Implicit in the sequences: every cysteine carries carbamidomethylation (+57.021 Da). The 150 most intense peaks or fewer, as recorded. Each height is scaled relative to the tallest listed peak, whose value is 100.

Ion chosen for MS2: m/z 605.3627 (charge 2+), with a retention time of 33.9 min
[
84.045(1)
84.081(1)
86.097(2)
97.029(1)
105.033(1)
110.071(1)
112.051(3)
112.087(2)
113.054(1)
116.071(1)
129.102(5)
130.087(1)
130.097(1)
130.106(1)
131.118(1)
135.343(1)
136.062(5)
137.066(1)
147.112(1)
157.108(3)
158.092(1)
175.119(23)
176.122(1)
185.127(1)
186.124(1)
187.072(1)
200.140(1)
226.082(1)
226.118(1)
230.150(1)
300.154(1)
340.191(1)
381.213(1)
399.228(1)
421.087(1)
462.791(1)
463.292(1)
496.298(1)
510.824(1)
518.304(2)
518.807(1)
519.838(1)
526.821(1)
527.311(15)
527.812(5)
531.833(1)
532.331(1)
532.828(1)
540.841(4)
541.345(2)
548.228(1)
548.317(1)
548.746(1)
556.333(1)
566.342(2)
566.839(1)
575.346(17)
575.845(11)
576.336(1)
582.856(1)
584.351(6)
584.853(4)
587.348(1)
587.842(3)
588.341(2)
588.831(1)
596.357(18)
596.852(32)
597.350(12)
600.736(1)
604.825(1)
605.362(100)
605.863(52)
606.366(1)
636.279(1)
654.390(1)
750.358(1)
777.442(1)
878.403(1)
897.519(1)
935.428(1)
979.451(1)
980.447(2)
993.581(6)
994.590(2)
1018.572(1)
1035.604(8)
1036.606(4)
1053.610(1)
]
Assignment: EGLVVRPQRR, 0.90
Mods: none | Formula: C51H92N20O14 | Matched intensity: 71% | Protein's organism: Homo sapiens | Precursor neutral mass: 1208.711 Da
Peak assignments: y1 +R = 175.12; y4 +PQR = 556.33; y9^2 = 540.84; b2 +EG = 187.07; b3 +L = 300.15; b4 +V = 399.23; b6 +VR = 654.39; b9 +PQR = 1035.60; b9^2 = 518.30; y1-H2O = 157.11; y1-NH3 = 158.09; y9-NH3^2 = 532.33; b4-H2O = 381.21; b9-NH3 = 1018.57; precursor-H2O^2 = 596.36; precursor-NH3^2 = 596.85; precursor^2 = 605.36; int. PQ = 226.12; immonium E-H2O = 84.05; immonium L/I = 86.10; immonium R-NH3 = 112.09; y1 iso1 = 176.12; b9^2 iso1 = 518.81; y9-NH3^2 iso1 = 532.83; y9^2 iso1 = 541.35; precursor-NH3^2 iso1 = 597.35; precursor^2 iso1 = 605.86; precursor^2 iso2 = 606.37; b9 iso1 = 1036.61

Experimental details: Species listed for the study: Homo sapiens and Mus musculus. For digestion, trypsin was used. Analysis was carried out on Q Exactive.